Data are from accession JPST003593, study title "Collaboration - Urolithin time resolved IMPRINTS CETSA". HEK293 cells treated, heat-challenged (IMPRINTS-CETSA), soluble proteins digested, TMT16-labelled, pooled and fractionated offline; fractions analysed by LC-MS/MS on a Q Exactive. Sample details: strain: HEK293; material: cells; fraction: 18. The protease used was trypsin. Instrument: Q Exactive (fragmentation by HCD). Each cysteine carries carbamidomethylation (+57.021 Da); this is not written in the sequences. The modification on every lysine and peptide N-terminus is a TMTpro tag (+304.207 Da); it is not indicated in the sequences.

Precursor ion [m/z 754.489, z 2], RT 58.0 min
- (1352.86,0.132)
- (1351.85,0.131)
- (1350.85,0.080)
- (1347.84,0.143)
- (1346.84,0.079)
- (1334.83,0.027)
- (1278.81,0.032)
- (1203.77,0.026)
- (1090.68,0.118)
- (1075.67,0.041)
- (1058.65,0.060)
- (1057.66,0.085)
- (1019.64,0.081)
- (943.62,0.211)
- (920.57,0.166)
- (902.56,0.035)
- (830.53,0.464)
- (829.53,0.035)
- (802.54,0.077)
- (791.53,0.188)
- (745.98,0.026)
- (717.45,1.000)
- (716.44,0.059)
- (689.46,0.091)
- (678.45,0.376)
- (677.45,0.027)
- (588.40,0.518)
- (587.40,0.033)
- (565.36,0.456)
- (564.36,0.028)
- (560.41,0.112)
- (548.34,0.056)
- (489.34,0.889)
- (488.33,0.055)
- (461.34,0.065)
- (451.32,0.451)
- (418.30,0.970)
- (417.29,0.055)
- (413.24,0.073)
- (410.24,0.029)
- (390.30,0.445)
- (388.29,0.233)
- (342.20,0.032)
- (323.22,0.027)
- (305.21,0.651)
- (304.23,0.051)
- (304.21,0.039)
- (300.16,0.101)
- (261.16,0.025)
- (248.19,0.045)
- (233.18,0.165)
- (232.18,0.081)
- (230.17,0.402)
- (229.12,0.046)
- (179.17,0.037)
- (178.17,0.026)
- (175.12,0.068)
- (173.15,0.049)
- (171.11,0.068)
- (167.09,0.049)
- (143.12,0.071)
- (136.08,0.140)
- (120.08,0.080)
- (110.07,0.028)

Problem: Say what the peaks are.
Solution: {"b4+": 717.45, "b1+": 418.30, "b2+": 489.34, "whole tag": 305.21, "b3+": 588.40, "b5+": 830.53, "y2+": 565.36, "y1+": 451.32, "a1+": 390.30, "y3+": 678.45, "b6+": 943.62, "y4+": 791.53, "y5+": 920.57, "y7+": 1090.68, "a3+": 560.41, "int AVE": 300.16, "a4+": 689.46, "b7+": 1057.66, "y6+": 1019.64, "a5+": 802.54, "int AVEI": 413.24, "int AV-CO": 143.12, "int AV": 171.11, "a2+": 461.34, "y2-NH3+": 548.34, "int VE": 229.12, "y5-H2O+": 902.56, "int VEI": 342.20, "p-NH3++": 745.98}

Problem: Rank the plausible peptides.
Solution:
1. LAVEILNK | firm

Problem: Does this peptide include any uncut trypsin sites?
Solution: Zero missed sites.

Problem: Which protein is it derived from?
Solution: Interferon-induced, double-stranded RNA-activated protein kinase (EIF2AK2, P19525), residues 70 to 77.

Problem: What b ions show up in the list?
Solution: b1, b2, b3, b4, b5, b6 and b7.